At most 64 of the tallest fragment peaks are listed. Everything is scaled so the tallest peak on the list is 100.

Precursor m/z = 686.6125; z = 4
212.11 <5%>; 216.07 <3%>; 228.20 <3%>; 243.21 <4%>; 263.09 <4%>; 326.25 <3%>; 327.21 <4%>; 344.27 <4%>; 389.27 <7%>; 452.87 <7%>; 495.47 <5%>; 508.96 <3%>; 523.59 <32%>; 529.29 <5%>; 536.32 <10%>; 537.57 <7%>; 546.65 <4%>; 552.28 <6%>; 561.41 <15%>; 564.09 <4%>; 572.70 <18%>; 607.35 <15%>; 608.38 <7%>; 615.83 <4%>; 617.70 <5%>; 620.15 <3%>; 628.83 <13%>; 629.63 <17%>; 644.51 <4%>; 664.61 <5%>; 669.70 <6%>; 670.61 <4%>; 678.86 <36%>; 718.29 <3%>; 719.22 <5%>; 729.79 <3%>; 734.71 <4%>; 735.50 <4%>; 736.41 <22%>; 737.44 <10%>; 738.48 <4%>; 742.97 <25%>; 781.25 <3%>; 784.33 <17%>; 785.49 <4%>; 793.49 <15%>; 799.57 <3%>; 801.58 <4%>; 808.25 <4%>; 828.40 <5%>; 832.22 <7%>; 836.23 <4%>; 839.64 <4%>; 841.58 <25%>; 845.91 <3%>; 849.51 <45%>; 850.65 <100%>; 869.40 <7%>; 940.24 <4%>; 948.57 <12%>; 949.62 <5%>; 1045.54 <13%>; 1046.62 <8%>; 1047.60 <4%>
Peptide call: DGKKGGTLEEQIVQTNPVLEAFGNAK
P(correct): 0.99
Next best: nothing close
Mods: none
Mass error: +0.8 ppm
Intensity explained: 42%
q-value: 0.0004
Organism: Caenorhabditis elegans
Precursor neutral mass: 2742.421 Da
Order taken from the database: D1-T7, L8-Q11, Q14-N16, G23-K26
Identified fragments:
- 389.27: y4
- 536.32: y5
- 607.35: y6
- 736.41: y7
- 849.51: y8
- 948.57: y9
- 1045.54: y10
- 523.59: y10^2
- 644.51: b7
- 572.70: b11^2
- 628.83: b12^2
- 678.86: b13^2
- 784.33: b15-H2O^2 or b15-NH3^2
- 608.38: y6+i
- 737.44: y7+i
- 949.62: y9+i
- 1046.62: y10+i

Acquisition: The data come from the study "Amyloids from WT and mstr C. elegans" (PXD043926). This sample is of Caenorhabditis elegans origin. Conditions of this sample: strain: N2; genotype: wild type; material: whole worms; time: young adult; extract: amyloid enrichment (water-recovered, NaCl-precipitated insoluble fraction). The proteins underwent trypsin digestion. Data were collected with HCD fragmentation on Orbitrap Fusion Lumos. The fragment scans are low resolution (about ±0.5 m/z).